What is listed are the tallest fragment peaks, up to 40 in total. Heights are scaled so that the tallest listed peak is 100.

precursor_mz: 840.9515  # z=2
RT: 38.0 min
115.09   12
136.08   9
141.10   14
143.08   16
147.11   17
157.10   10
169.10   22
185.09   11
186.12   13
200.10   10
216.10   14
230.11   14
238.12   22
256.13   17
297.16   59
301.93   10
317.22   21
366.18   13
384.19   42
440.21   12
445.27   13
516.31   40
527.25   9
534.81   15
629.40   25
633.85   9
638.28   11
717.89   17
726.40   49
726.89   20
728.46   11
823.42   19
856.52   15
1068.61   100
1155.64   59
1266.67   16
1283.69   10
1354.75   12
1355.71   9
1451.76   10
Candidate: AASPAQSPDQVIAQAVK (firm, 99%)
Modified residues: none; Chemical formula: C72H121N21O25; Error: +2.5 ppm; Share of listed intensity explained: 85%; Measured neutral mass: 1679.888 Da; Order not shown by the fragments: P8-D9, A15-V16
Annotated peaks: 115.09 -> a(2) | 141.10 -> int. PA-CO | 143.08 -> b(2) | 147.11 -> y(1) | 157.10 -> int. SP-CO | 169.10 -> int. PA | 185.09 -> int. SP | 200.10 -> int. AQ | 216.10 -> int. QS | 230.11 -> b(3) | 238.12 -> int. ASP-H2O | 256.13 -> int. ASP | 297.16 -> int. PAQ | 317.22 -> y(3) | 384.19 -> int. SPAQ | 440.21 -> int. PDQV | 445.27 -> y(4) | 516.31 -> y(5) | 534.81 -> y(10)++ | 629.40 -> y(6) | 633.85 -> y(12)-NH3++ | 717.89 -> y(14)-NH3++ | 726.40 -> y(14)++ | 728.46 -> y(7) | 856.52 -> y(8) | 1068.61 -> y(10) | 1155.64 -> y(11) | 1266.67 -> y(12)-NH3 | 1283.69 -> y(12) | 1354.75 -> y(13)

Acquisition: The protease used was trypsin. Instrument = Q Exactive; fragmentation = HCD.